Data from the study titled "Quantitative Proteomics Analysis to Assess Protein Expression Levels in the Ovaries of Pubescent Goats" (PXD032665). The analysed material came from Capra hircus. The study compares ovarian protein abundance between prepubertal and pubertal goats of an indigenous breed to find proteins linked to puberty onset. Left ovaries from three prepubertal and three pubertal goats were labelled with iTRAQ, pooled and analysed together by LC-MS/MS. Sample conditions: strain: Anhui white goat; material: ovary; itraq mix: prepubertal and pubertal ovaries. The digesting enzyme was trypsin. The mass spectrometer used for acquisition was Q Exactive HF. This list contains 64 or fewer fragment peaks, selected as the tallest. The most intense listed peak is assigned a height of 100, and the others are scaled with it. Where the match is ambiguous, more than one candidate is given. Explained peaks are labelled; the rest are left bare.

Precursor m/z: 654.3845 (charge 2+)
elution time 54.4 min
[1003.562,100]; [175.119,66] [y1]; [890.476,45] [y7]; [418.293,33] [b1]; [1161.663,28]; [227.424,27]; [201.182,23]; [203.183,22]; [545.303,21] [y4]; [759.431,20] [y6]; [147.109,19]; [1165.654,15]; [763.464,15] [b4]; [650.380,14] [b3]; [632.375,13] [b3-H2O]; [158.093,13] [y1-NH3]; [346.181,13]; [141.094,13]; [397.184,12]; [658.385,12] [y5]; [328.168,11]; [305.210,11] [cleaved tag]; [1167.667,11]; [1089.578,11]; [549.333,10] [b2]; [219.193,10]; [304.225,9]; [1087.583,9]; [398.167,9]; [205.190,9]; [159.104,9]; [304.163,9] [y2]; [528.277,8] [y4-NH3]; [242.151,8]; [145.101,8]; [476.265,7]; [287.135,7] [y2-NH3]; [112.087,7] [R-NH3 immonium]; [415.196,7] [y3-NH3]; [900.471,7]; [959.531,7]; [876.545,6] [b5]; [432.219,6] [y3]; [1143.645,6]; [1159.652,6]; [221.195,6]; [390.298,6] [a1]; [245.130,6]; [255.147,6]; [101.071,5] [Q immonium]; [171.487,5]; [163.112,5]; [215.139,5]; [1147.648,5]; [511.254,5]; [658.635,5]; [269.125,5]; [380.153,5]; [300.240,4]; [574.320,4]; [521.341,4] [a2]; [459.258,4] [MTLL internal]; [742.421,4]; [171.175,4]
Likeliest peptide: (itraq8)-LMTLLQER
Match probability: 99%
PTMs: an iTRAQ 8-plex tag on the N-terminus
Chemical formula: C50[13C]7H102N15[15N]O16S
Precursor mass error: -3.1 ppm
Explained intensity: 42%
From protein: Sperm antigen with calponin homology and coiled-coil domains 1 (SPECC1, A0A452FK10)
Organism: Capra hircus
Measured neutral mass: 1306.754 Da
Order not fixed by the main ion series: none